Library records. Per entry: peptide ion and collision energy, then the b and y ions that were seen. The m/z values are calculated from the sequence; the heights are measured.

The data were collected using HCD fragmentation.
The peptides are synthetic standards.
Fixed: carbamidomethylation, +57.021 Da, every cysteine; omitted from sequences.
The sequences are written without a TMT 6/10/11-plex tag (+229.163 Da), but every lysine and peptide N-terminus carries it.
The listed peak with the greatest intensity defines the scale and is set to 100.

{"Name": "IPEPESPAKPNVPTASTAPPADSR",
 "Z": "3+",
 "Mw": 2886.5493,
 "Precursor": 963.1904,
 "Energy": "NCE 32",
 "msms": [[1480.74, 19, "y15"], [1407.82, 3, "b9"], [1313.71, 5, "b22(2+)"], [1273.16, 51, "y23(2+)"], [1170.57, 32, "y12"], [1160.11, 24, "y21(2+)"], [1123.63, 11, "b18(2+)"], [1088.11, 3, "b17(2+)"], [1047.06, 8, "y19(2+)"], [1037.58, 3, "b16(2+)"], [1003.55, 11, "y18(2+)"], [972.47, 3, "y10"], [919.50, 5, "y16(2+)"], [901.44, 5, "y9"], [882.48, 3, "b6"], [859.50, 27, "b12(2+)"], [809.96, 14, "b11(2+)"], [795.45, 5, "b5"], [713.36, 5, "y7"], [704.42, 38, "b9(2+)"], [642.32, 22, "y6"], [569.35, 16, "b3"], [343.25, 100, "b1"], [262.15, 65, "y2"], [175.12, 3, "y1"]]}

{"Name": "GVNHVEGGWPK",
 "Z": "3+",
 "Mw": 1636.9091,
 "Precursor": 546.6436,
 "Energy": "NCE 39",
 "msms": [[902.49, 15, "y6"], [773.45, 18, "y5"], [736.43, 5, "b5"], [716.43, 5, "y4"], [659.41, 4, "y3"], [637.36, 37, "b4"], [500.30, 88, "b3"], [490.26, 11, "b8(2+)"], [473.33, 100, "y2"], [461.75, 11, "b7(2+)"], [433.24, 11, "b6(2+)"], [386.26, 7, "b2"], [376.28, 28, "y1"], [368.72, 16, "b5(2+)"], [319.18, 72, "b4(2+)"], [287.19, 3, "b1"], [237.17, 10, "y2(2+)"]]}

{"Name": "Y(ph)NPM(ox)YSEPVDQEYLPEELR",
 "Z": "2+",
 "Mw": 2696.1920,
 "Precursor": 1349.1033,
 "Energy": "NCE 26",
 "msms": [[1616.78, 9, "y13"], [1521.62, 55, "b10"], [1487.74, 54, "y12"], [1291.62, 20, "y10"], [1210.47, 45, "b7"], [1176.59, 100, "y9"], [1048.53, 9, "y8"], [994.39, 17, "b5"], [919.49, 12, "y7"], [831.33, 17, "b4"], [756.43, 30, "y6"], [643.34, 99, "y5"], [587.24, 45, "b2"], [473.20, 26, "b1"], [417.25, 14, "y3"], [288.20, 29, "y2"], [175.12, 24, "y1"]]}

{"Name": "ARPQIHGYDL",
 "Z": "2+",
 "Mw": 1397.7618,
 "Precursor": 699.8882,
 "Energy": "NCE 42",
 "msms": [[989.58, 5, "b7"], [942.47, 8, "y8"], [932.56, 7, "b6"], [795.50, 28, "b5"], [682.42, 33, "b4"], [634.34, 60, "b9(2+)"], [604.27, 27, "y5"], [576.83, 24, "b8(2+)"], [554.36, 16, "b3"], [495.30, 100, "b7(2+)"], [466.79, 98, "b6(2+)"], [457.31, 26, "b2"], [398.26, 18, "b5(2+)"], [301.21, 14, "b1"], [247.13, 23, "y2"], [132.10, 7, "y1"]]}